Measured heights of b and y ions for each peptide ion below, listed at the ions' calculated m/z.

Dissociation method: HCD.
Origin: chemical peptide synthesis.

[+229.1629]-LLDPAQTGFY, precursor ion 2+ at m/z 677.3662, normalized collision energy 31
182.081 110 y1
329.150 190 y2
343.254 50 b1
386.171 20 y3
456.338 80 b2
487.219 40 y4
571.365 999 b3
668.418 110 b4
739.455 799 b5
867.514 440 b6
968.561 130 b7
1025.583 440 b8
1172.651 40 b9

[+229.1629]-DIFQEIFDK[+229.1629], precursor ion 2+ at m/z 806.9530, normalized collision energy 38
345.197 939 b1
376.276 999 y1
458.281 460 b2
491.303 210 y2
605.350 340 b3
638.371 340 y3
733.408 310 b4
751.455 220 y4
862.451 529 b5
880.498 170 y5
975.535 220 b6
1008.556 100 y6
1122.603 60 b7
1155.625 170 y7
1237.630 210 b8
1268.709 70 y8

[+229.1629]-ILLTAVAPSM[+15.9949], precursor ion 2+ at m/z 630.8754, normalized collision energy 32
166.053 160 y1
253.085 230 y2
343.254 60 b1
350.138 999 y3
421.175 160 y4
456.338 90 b2
569.422 130 b3
670.470 160 b4
741.507 410 b5
840.576 519 b6
911.613 549 b7

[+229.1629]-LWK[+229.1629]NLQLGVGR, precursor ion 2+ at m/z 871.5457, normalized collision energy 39
175.119 579 y1
232.140 180 y2
331.209 90 y3
343.254 999 b1
388.230 240 y4
501.314 390 y5
529.334 360 b2
557.363 210 b5++
607.383 190 y9++
621.392 400 b6++
629.373 140 y6
677.934 120 b7++
700.422 70 y10++
706.445 210 b8++
742.457 170 y7
784.490 30 b10++
856.500 250 y8
886.591 120 b3
1000.634 230 b4
1113.719 120 b5
1213.758 230 y9
1241.777 160 b6
1354.861 60 b7
1399.837 230 y10

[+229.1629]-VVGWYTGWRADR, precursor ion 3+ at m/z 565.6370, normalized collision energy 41
175.119 999 y1
259.146 30 y4++
290.146 40 y2
329.239 320 b1
361.183 150 y3
380.696 50 y6++
428.307 200 b2
431.220 40 y7++
485.328 649 b3
605.791 30 y9++
634.302 110 y10++
667.864 30 b9++
671.408 380 b4
683.836 230 y11++
760.385 50 y6
760.896 120 b11++
834.471 120 b5
861.433 30 y7
992.540 40 b7
1210.575 50 y9
1267.597 30 y10

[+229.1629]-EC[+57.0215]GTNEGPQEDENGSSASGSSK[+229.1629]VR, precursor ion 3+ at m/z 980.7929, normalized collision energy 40
175.119 330 y1
274.187 40 y2
359.213 380 b1
510.804 70 y8++
519.243 200 b2
554.320 60 y9++
576.265 210 b3
597.836 40 y10++
626.346 90 y11++
631.445 40 y3
677.313 330 b4
683.368 170 y12++
747.889 220 y13++
791.356 689 b5
805.403 50 y14++
862.531 240 y6
869.924 40 y15++
920.398 759 b6
949.563 370 y7
977.420 999 b7
982.480 110 y17++
1010.990 90 y18++
1020.600 220 y8
1107.632 250 y9
1194.664 190 y10
1202.531 160 b9
1251.685 380 y11
1331.573 70 b10
1365.728 200 y12
1383.630 60 b23++
1446.600 90 b11
1494.771 120 y13
1609.798 90 y14
1738.840 50 y15

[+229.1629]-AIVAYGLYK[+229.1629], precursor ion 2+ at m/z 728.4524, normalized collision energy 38
301.207 999 b1
376.276 519 y1
414.291 999 b2
513.360 709 b3
539.339 430 y2
584.397 619 b4
652.423 140 y3
709.445 430 y4
747.460 200 b5
804.482 280 b6
872.508 320 y5
917.566 140 b7
943.545 340 y6
1042.613 230 y7
1080.629 50 b8
1155.698 100 y8

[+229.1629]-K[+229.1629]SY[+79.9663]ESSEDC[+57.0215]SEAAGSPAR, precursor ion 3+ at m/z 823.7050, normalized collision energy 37
175.119 430 y1
246.156 60 y2
294.218 190 b1++
337.734 120 b2++
343.209 300 y3
430.241 110 y4
459.249 170 b3++
487.262 390 y5
523.770 290 b4++
558.299 509 y6
567.286 140 b5++
587.428 110 b1
610.802 90 b6++
629.337 649 y7
675.323 300 b7++
732.837 999 b8++
758.379 270 y8
812.852 190 b9++
845.411 460 y9
856.368 80 b10++
920.889 330 b11++
956.408 250 b12++
991.926 80 b13++
1005.442 529 y10
1020.437 50 b14++
1063.953 40 b15++
1120.469 310 y11
1147.998 160 b17++
1249.511 80 y12
1336.543 90 y13
1423.575 110 y14